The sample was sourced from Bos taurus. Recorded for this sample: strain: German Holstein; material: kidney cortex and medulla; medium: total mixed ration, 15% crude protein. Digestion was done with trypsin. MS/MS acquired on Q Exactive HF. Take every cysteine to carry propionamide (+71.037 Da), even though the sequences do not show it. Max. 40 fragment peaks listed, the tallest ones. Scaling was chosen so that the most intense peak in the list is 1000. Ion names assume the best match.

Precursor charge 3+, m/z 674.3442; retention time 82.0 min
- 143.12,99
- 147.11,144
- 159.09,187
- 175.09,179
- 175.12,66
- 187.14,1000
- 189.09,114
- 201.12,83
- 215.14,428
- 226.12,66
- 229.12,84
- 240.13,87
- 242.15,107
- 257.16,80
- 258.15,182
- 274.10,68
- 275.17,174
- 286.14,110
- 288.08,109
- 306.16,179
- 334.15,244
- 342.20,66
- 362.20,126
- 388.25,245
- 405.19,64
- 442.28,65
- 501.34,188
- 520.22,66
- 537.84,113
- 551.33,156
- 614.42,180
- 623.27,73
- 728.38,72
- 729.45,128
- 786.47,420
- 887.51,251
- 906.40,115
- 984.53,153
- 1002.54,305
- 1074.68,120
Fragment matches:
y1 +K 147.11
y2 +Q 275.17
y3 +L 388.25
y4 +L 501.34
y5 +L 614.42
y6 +D 729.45
y7 +G 786.47
y8 +T 887.51
y9 +D 1002.54
b2 +TI 215.14
b3 +F 362.20
b8 906.40
y2-H2O 257.16
y2-NH3 258.15
y9-H2O 984.53
a2 187.14
internal-LD-CO 201.12
internal-LD 229.12
internal-LQ 242.15
internal-DTG 274.10
internal-DGL 286.14
internal-DDG 288.08
internal-FW-CO 306.16
internal-FW 334.15
internal-DLL 342.20
internal-FWA 405.19
internal-FWAD 520.22
imm. W 159.09
Possible sequences:
1. TIFWADDGLDTGDLLLQK - secure, 99%
Backbone bonds with an ion: 12 of 17; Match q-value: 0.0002; Protein: 10-formyltetrahydrofolate dehydrogenase (ALDH1L1, E1BMG9); Protein's organism: Bos taurus; Precursor neutral mass: 2020.011 Da; Peptide ends: one end was not made by the enzyme; Order taken from the database: T1-I2, W4-G8